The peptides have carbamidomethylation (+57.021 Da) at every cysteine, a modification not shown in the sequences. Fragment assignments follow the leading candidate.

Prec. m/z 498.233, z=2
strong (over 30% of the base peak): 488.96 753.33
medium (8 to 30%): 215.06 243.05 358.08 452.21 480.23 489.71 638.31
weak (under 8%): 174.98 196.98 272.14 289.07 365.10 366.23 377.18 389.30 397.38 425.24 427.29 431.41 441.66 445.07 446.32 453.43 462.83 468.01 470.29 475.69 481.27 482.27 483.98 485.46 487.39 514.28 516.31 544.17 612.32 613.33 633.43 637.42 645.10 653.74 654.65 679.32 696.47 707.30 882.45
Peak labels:
| m/z | ion |
|---|---|
| 289.07 | y2 +NR |
| 452.21 | y3 +Y |
| 638.31 | y4 +W |
| 753.33 | y5 +D |
| 882.45 | y6 +E |
| 243.05 | b2 +LE |
| 358.08 | b3 +D |
| 544.17 | b4 +W |
| 707.30 | b5 +Y |
| 215.06 | a2 |
| 488.96 | p-H2O++ |
Candidates: {"LEDWYNR": 0.99}
Theoretical neutral mass: 994.4508 Da
Explained intensity: 73%
Protein: Dimodular nonribosomal peptide synthase (dhbF, P45745)

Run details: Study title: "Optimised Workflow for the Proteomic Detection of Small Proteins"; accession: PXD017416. The specimen is from Bacillus subtilis subsp. subtilis str. 168. The sample: strain: 168 trp+; material: cells; extract: trypsin digest; method: LTQ Orbitrap Elite, CID. The peptides result from digestion with trypsin. Peptide fragmentation: CID. Fragments were measured at unit resolution, so match them within 0.5 m/z.